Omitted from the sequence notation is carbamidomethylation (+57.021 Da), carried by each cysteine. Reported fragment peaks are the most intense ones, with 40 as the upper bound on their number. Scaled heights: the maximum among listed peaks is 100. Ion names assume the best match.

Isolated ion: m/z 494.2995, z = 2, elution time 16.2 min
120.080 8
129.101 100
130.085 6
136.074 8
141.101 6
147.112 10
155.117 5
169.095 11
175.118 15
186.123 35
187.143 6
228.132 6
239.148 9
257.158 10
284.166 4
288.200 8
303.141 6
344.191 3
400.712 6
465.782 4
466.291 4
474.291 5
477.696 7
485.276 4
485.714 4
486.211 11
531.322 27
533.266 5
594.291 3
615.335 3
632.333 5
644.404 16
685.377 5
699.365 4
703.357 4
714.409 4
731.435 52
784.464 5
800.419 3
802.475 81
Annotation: y1 +R 175.118, y5 531.322, y6 +L 644.404, y7 +S 731.435, y8 +A 802.475, y9²⁺ +K 465.782, b2 +GK 186.123, b3 +A 257.158, b4 +S 344.191, b7 +LGT 615.335, b8 +V 714.409, y8-H2O 784.464, b2-NH3 169.095, b3-H2O 239.148
Top hit: GKASLGTVVR (0.99)
Theoretical neutral mass: 986.5873 Da
Error: -2.9 ppm
Share of listed intensity explained: 53%
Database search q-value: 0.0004
Measured neutral mass: 986.584 Da
Order not shown by the fragments: G6-T7

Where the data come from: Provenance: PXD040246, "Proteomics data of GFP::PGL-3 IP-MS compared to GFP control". This sample is of Caenorhabditis elegans origin. Experimental condition: material: embryos; treatment: heat stress (26 °C); extract: GFP-Trap immunoprecipitation. Peptides were produced with trypsin as the protease. Spectra from Orbitrap Exploris 480, fragmentation method HCD.